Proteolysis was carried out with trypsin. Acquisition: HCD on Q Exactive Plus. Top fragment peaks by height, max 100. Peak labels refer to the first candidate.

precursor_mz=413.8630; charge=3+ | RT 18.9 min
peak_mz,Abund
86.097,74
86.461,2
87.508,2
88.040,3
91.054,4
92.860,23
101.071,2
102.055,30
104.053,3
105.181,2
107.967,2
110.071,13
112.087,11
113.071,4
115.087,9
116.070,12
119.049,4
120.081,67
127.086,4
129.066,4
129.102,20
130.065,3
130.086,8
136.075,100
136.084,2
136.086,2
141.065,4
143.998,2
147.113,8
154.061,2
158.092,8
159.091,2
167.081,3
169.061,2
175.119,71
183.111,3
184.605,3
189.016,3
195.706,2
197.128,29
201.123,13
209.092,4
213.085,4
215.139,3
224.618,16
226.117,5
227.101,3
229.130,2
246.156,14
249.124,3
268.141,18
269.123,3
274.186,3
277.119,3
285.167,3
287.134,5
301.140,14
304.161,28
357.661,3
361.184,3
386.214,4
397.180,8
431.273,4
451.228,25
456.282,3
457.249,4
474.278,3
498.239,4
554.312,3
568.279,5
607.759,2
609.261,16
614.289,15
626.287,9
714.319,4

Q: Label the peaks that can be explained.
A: y1 175.12, y2 304.16, y3 451.23, y3++ 226.12, y4 614.29, b2 285.17, b5 626.29, y1-NH3 158.09, y2-NH3 287.13, b2-NH3 268.14, b3-NH3 397.18, b5-NH3 609.26, a1 101.07, a3 386.21, internal EP-H2O 209.09, internal PD 213.09, internal EP 227.10, internal FE-CO 249.12, internal FE 277.12, D immonium 88.04, E immonium 102.06, R-NH3 immonium 112.09, F immonium 120.08, Y immonium 136.08

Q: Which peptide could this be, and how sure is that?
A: QREPDYFER, very strong

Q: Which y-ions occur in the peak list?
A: y1, y2, y3 and y4.

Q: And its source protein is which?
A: Carbonic anhydrase (LMG27198_12240, A0A9W6GSD2, Methylocystis echinoides), residues 20 to 28.